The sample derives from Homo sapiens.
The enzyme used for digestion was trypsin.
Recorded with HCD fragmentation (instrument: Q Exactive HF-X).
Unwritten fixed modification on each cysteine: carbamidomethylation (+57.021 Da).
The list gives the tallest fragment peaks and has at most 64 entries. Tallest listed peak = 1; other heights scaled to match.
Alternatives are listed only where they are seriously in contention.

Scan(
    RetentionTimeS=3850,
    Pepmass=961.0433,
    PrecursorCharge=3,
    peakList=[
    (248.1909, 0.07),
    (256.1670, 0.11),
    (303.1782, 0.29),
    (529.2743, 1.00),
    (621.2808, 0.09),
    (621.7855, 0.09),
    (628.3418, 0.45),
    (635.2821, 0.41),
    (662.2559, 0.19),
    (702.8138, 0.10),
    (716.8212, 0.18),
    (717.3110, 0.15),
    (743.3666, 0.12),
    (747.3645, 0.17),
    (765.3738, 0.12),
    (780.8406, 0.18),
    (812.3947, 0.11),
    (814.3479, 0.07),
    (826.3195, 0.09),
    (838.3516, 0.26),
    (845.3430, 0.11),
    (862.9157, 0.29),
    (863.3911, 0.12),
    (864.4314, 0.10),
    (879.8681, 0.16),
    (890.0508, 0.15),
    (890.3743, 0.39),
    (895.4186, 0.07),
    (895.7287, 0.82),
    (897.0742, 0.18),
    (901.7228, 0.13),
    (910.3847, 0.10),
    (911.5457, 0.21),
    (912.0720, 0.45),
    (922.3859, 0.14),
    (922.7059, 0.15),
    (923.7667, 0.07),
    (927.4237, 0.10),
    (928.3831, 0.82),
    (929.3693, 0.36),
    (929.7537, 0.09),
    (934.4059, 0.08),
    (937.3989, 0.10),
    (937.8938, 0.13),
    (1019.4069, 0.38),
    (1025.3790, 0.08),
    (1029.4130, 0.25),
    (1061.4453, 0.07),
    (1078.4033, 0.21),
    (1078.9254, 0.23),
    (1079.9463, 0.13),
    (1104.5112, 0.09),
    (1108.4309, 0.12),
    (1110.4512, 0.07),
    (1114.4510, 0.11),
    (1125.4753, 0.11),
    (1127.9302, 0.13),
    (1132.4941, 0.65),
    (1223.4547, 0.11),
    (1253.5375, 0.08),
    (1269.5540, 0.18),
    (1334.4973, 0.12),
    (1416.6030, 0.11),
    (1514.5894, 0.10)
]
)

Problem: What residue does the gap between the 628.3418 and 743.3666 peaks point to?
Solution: For a gap of 115.0248, the match is aspartate (D), with residue mass 115.0269.

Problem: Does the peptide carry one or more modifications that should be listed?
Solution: Yes, it has phosphorylation on T14 and phosphorylation on S16.

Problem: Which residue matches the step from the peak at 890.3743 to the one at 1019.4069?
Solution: The distance between the peaks is 129.0326, which fits the residue mass of glutamate (E), 129.0426.

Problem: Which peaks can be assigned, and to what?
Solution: {"529.27": "y4", "928.38": "precursor-H3PO4+++", "1132.49": "b9", "628.34": "y5", "635.28": "b10++", "890.37": "b7", "1019.41": "b8", "303.18": "y2", "838.35": "b13++", "1078.40": "b17-H3PO4++", "662.26": "b5", "780.84": "b12++", "716.82": "b11++", "1269.55": "b10", "879.87": "b14-H3PO4++", "937.89": "b15-H3PO4++ isotope", "1127.93": "b18-H3PO4++", "1108.43": "y9-H3PO4", "743.37": "y6", "812.39": "y7-H3PO4", "1223.45": "y10-H3PO4", "1514.59": "y12-H3PO4", "927.42": "y8-H3PO4", "937.40": "b15-H3PO4++", "826.32": "y13-H3PO4++", "1025.38": "y8", "1061.45": "y17-H3PO4++"}

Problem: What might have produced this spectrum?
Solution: TRCEDLDELHYQDT(+79.97)DS(+79.97)DVPEQR
Confidence: confident
Other contenders: n/a

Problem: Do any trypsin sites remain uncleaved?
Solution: Yes; the enzyme missed 1, after R2.

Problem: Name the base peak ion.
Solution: The signal at m/z 529.2743 corresponds to y4, namely the last 4 residues (PEQR), charge 1+.

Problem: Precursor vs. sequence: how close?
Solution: The theoretical value, m/z 961.0388, yields a relative error of +4.6 ppm.